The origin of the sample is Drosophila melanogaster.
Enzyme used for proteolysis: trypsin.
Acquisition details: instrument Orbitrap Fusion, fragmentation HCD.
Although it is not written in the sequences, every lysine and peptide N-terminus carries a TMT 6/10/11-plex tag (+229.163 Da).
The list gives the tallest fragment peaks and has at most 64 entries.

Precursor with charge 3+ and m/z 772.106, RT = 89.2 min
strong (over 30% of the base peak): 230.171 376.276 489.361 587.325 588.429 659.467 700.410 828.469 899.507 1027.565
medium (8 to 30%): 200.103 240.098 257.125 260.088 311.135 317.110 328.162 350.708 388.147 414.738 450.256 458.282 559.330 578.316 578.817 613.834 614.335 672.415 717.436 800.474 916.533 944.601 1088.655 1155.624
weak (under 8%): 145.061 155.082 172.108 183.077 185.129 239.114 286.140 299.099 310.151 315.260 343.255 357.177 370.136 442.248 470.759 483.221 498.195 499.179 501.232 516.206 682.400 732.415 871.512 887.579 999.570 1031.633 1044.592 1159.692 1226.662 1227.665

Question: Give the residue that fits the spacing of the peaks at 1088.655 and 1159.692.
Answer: Delta = 71.037; match: alanine (A) (residue mass 71.037).

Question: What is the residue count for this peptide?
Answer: Its length is 18 residues.

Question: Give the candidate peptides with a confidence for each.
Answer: LDELQAQQAGSGDIAVLK [99%]

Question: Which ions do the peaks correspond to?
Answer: GS internal at 145.061, QA-CO internal at 172.108, IA internal at 185.129, QA internal at 200.103, whole tag at 230.171, QQ internal at 257.125, SGD internal at 260.088, GDI internal at 286.140, a1 at 315.260, GSGD internal at 317.110, QAQ internal at 328.162, b1 at 343.255, GDIA internal at 357.177, y1 at 376.276, b2 at 458.282, y2 at 489.361, a3 at 559.330, b3 at 587.325, y3 at 588.429, y4 at 659.467, a4 at 672.415, b4-H2O at 682.400, b4 at 700.410, a5 at 800.474, b5 at 828.469, a6 at 871.512, y6 at 887.579, b6 at 899.507, y7 at 944.601, a7 at 999.570, b7 at 1027.565, y8 at 1031.633, y9 at 1088.655, b8 at 1155.624, y10 at 1159.692, b9 at 1226.662, b9 13C at 1227.665

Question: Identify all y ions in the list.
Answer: y1, y2, y3, y4, y6, y7, y8, y9 and y10.

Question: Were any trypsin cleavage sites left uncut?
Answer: Missed cleavages: none.